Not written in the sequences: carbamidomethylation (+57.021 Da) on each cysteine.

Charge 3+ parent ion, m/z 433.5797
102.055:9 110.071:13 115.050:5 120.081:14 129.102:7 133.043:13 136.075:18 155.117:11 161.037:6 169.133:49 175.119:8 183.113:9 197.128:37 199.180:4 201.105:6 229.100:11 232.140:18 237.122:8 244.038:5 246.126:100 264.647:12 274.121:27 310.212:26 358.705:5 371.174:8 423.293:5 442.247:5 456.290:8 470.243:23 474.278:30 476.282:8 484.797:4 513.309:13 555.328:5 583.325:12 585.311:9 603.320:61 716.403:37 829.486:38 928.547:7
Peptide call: CLPVLLEK(+114.04)GR
Assignment confidence: almost certain, 99%
Next best: nothing close
PTMs: a diglycine remnant of ubiquitin on K8 | Formula: C56H99N17O16S | Monoisotopic mass: 1297.7176 Da | Error: -0.3 ppm | Matched intensity: 79% | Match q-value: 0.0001 | Precursor neutral mass: 1297.717 Da | Residues whose order the peaks leave open: C1-L2
Fragment ions:
246.126 a2
603.320 y4
169.133 int. PV-CO
829.486 y6
716.403 y5
197.128 int. PV
474.278 y3
274.121 b2
310.212 int. LPV
470.243 b4
232.140 y2
513.309 y8++
133.043 a1
583.325 b5
585.311 y4-H2O
102.055 immonium E
175.119 y1
371.174 b3
928.547 y7
358.705 y5++
442.247 a4
555.328 a5
423.293 int. LPVL

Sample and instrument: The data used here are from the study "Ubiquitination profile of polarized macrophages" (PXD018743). The biological source of the sample is Mus musculus. The study profiles protein ubiquitination in mouse macrophages polarized by different stimuli. Macrophages treated with PBS (control), LPS (pro-inflammatory) or IL-4 (alternative stimulation) were subjected to ubiquitin-remnant (K-ε-GG) peptide enrichment and label-free LC-MS/MS, one run per condition. Sample details: material: macrophages; treatment: interleukin-4; extract: K-ε-GG ubiquitin remnant peptide enrichment. Enzyme used for proteolysis: trypsin. Instrument and fragmentation method: Q Exactive, HCD.